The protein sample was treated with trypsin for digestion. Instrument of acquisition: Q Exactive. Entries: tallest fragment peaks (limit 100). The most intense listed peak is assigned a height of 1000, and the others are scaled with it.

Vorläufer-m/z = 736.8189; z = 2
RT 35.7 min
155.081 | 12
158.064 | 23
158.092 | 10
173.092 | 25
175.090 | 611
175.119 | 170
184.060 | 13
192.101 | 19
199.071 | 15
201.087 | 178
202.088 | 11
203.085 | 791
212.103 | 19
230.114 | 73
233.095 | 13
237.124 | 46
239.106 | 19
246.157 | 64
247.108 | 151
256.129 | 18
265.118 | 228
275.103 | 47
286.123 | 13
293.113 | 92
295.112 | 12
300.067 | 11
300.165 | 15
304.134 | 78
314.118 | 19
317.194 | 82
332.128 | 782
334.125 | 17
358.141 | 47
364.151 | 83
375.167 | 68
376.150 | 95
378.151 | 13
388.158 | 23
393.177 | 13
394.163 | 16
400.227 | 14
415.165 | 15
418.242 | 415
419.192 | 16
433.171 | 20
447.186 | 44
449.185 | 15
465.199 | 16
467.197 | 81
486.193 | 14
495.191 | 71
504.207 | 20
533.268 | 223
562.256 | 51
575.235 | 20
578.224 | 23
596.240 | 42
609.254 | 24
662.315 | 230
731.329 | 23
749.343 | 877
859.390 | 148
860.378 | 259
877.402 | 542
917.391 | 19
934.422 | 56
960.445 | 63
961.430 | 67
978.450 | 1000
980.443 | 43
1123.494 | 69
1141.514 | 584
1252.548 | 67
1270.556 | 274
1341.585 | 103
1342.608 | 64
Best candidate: MAEYTQSEDTAAR
Reliability: 99%
Competing matches: none in contention
PTMs: none
Calculated mass: 1471.6249 Da
Share of listed intensity explained: 93%
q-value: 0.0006
Residues the ladder does not order: none
Assignments:
y1	175.119
y2	246.157
y3	317.194
y4	418.242
y5	533.268
y6	662.315
y7	749.343
y8	877.402
y9	978.450
y10	1141.514
y11	1270.556
y12	1341.585
b2	203.085
b3	332.128
b4	495.191
b5	596.240
y1-NH3	158.092
y3-NH3	300.165
y4-H2O	400.227
y7-H2O	731.329
y8-H2O	859.390
y8-NH3	860.378
y9-H2O	960.445
y9-NH3	961.430
y10-H2O	1123.494
y10-H2O(2+)	562.256
y11-H2O	1252.548
b3-H2O	314.118
b5-H2O	578.224
a2	175.090
a3	304.134
a4	467.197
internal TA-H2O	155.081
internal TA	173.092
internal AE	201.087
internal TQ-H2O	212.103
internal TQ	230.114
internal YT-CO	237.124
internal YT-H2O	247.108
internal YT	265.118
internal EY-H2O	275.103
internal EY	293.113
internal AEY	364.151
internal YTQ-H2O	375.167
internal EYT-H2O	376.150
internal YTQ	393.177
internal EYT	394.163
internal AEYT	465.199